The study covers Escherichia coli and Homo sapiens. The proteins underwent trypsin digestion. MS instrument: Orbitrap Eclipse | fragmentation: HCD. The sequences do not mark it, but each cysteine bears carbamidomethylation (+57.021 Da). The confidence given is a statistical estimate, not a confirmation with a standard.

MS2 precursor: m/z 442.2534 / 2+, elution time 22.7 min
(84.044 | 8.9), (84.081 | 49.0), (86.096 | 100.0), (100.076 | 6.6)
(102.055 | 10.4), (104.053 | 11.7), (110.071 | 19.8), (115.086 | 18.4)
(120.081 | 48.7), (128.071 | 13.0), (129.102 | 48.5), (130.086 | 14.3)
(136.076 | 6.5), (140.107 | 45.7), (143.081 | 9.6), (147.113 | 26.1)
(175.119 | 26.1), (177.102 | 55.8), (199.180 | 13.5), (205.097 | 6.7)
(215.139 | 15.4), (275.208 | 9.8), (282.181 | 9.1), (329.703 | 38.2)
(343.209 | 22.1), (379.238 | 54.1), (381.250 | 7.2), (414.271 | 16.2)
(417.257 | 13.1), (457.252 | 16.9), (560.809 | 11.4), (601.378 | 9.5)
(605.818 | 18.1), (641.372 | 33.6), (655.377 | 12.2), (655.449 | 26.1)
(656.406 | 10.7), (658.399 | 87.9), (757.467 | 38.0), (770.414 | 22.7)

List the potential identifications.
IEK(+56.03)NPAR (90%)

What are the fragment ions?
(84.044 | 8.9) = Imm-E-H2O, (84.081 | 49.0) = unassigned, (86.096 | 100.0) = Imm-L/I, (100.076 | 6.6) = unassigned
(102.055 | 10.4) = Imm-E, (104.053 | 11.7) = unassigned, (110.071 | 19.8) = unassigned, (115.086 | 18.4) = unassigned
(120.081 | 48.7) = unassigned, (128.071 | 13.0) = unassigned, (129.102 | 48.5) = unassigned, (130.086 | 14.3) = unassigned
(136.076 | 6.5) = unassigned, (140.107 | 45.7) = unassigned, (143.081 | 9.6) = unassigned, (147.113 | 26.1) = unassigned
(175.119 | 26.1) = y(1), (177.102 | 55.8) = unassigned, (199.180 | 13.5) = unassigned, (205.097 | 6.7) = unassigned
(215.139 | 15.4) = a(2), (275.208 | 9.8) = unassigned, (282.181 | 9.1) = unassigned, (329.703 | 38.2) = unassigned
(343.209 | 22.1) = y(3), (379.238 | 54.1) = unassigned, (381.250 | 7.2) = unassigned, (414.271 | 16.2) = unassigned
(417.257 | 13.1) = unassigned, (457.252 | 16.9) = y(4), (560.809 | 11.4) = unassigned, (601.378 | 9.5) = unassigned
(605.818 | 18.1) = unassigned, (641.372 | 33.6) = y(5), (655.377 | 12.2) = unassigned, (655.449 | 26.1) = unassigned
(656.406 | 10.7) = unassigned, (658.399 | 87.9) = unassigned, (757.467 | 38.0) = unassigned, (770.414 | 22.7) = y(6)

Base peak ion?
m/z 86.096: Imm-L/I, the immonium ion of leucine or isoleucine.